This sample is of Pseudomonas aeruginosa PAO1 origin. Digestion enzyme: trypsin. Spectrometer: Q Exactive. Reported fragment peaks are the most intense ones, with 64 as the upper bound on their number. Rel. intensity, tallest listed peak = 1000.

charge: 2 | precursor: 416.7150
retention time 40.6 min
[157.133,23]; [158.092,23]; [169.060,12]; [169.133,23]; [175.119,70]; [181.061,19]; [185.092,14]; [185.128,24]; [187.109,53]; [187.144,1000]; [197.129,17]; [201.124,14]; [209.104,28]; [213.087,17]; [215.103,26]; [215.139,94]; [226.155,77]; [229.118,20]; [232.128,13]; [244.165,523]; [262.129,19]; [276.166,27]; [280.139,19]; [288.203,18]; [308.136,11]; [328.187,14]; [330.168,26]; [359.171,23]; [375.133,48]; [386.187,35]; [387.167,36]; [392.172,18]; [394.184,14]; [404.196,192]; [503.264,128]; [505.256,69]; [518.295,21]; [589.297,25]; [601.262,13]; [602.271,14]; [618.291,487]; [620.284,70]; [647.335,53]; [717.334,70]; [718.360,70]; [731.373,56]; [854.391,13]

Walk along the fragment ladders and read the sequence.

The precursor m/z of 416.7150 at charge 2+ translates to a neutral mass of 831.415 Da.

y series, C-terminal end first, starting from the mass of water plus a proton (19.018):
y2 244.165: +225.147 = a gap (could be K + P, in either order)
y3 404.196: +160.031 = C(+57.02)
y4 503.264: +99.068 = V
y5 618.291: +115.027 = D
y6 731.373: +113.082 = L/I
MH+ minus the last y ion: 101.05 = T

In the b series, reading runs from the N-terminus and begins at a proton (1.007):
b2 215.139: +214.132 = a gap (could be L/I + T, in either order)
b3 330.168: +115.029 = D

These singly charged ions give only part of the sequence: TLDVC[+57.0215][225.147 Da]. L stands for leucine or isoleucine, which have the same mass.

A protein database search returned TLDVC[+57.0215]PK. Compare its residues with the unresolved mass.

PK accounts for the 225.147 gap (calc. 225.148).
Its calculated mass is 831.416 Da, and the precursor gives 831.415.

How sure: 99%
Ions assigned:
a2 187.14
y2 244.17
y5 618.29
y3 404.20
y4 503.26
b2 215.14
y2-H2O 226.16
y6 731.37
internal DV-CO 187.11
internal DVC[+57.0215] 375.13
y3-NH3 387.17
y3-H2O 386.19
internal DV 215.10
b3 330.17
internal LD 229.12
b2-H2O 197.13
internal LD-CO 201.12
internal LDV 328.19
y5-NH3 601.26
Looks chimeric with: EDVGQHAAHPDLC[+57.0215]GR, charge 4, m/z 416.19; its peaks: y1 175.12, y3 392.17, y4 505.26, y5 620.28, y6 717.33, y7 854.39